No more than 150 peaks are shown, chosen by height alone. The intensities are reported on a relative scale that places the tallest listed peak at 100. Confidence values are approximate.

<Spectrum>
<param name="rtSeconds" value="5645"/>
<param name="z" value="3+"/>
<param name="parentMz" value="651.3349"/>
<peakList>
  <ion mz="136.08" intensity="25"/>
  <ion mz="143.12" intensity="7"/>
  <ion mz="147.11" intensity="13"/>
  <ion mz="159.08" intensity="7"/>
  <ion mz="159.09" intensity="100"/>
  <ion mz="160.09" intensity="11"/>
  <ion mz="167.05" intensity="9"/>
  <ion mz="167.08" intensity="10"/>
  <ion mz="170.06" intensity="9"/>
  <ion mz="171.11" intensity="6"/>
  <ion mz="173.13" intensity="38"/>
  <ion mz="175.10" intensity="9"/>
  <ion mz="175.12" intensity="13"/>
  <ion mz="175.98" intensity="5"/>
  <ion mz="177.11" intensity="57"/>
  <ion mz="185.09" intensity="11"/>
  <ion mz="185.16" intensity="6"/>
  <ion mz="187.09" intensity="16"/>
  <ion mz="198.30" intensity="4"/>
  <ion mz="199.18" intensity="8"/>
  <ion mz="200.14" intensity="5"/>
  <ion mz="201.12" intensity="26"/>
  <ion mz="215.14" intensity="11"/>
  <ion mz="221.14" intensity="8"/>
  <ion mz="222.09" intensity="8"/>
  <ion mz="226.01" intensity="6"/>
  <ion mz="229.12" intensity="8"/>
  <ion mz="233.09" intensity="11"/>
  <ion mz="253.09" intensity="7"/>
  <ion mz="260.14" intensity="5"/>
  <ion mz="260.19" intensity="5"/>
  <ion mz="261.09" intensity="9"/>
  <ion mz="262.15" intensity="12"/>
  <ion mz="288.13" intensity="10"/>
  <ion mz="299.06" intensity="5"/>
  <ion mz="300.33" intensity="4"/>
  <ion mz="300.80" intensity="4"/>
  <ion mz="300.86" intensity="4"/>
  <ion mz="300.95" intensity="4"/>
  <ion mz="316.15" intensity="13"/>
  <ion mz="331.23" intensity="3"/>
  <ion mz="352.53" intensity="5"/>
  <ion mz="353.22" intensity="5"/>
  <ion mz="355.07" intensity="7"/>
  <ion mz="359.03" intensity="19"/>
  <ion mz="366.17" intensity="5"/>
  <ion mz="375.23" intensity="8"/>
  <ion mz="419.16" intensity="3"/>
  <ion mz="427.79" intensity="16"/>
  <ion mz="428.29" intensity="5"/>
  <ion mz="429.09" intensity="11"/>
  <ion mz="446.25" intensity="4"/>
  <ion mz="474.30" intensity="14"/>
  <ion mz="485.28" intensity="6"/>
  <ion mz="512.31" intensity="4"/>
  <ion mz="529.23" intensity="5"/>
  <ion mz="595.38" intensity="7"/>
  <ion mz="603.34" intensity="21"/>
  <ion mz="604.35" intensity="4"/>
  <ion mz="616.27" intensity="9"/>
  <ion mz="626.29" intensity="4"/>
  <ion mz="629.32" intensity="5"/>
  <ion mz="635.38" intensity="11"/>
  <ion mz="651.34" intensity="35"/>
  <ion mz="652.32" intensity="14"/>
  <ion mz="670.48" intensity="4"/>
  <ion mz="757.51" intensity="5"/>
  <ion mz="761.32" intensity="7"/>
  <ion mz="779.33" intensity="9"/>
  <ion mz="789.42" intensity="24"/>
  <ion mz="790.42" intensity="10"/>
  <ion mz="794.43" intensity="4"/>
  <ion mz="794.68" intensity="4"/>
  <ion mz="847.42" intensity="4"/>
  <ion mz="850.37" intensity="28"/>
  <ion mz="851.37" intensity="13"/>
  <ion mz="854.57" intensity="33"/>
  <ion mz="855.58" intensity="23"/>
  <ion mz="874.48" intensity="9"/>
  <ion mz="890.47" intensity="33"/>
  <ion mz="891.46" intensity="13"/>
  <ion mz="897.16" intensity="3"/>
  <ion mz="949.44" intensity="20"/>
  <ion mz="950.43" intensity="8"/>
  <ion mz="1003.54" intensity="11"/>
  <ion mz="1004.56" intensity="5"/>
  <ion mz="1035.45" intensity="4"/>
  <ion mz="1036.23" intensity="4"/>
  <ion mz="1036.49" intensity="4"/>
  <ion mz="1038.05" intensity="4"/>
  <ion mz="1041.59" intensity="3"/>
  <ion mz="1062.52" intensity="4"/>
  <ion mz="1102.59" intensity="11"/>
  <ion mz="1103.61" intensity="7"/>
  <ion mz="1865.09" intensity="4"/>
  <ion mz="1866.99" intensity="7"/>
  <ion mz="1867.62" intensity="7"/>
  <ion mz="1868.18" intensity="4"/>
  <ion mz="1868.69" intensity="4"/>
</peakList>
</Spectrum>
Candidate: HDIYSYAVITWEVLSR
ID confidence: 99%
Theoretical neutral mass: 1950.9840 Da
Precursor mass error: -0.6 ppm
Intensity explained: 36%
Cleavages seen: 14 of 15
Taxon: Homo sapiens
Residues the ladder does not order: H1-D2
Annotation: y1 +R = 175.12, y2 +S = 262.15, y3 +L = 375.23, y4 +V = 474.30, y5 +E = 603.34, y6 +W = 789.42, y7 +T = 890.47, y8 +I = 1003.54, b2 +HD = 253.09, b3 +I = 366.17, b4 +Y = 529.23, b5 +S = 616.27, b6 +Y = 779.33, b7 +A = 850.37, b8 +V = 949.44, b9 +I = 1062.52, b6-H2O = 761.32, Imm-Y = 136.08, Imm-W = 159.09, Imm-W M+1 = 160.09, y5 M+1 = 604.35, y6 M+1 = 790.42, b7 M+1 = 851.37, b8 M+1 = 950.43

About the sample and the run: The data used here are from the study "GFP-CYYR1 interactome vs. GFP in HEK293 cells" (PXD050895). The sample analysed here came from Homo sapiens. Experimental condition: strain: HEK293; material: cell lysate; extract: GFP-Trap affinity pull-down. Digest: trypsin. The instrument was Q Exactive HF-X, and the fragmentation method was HCD.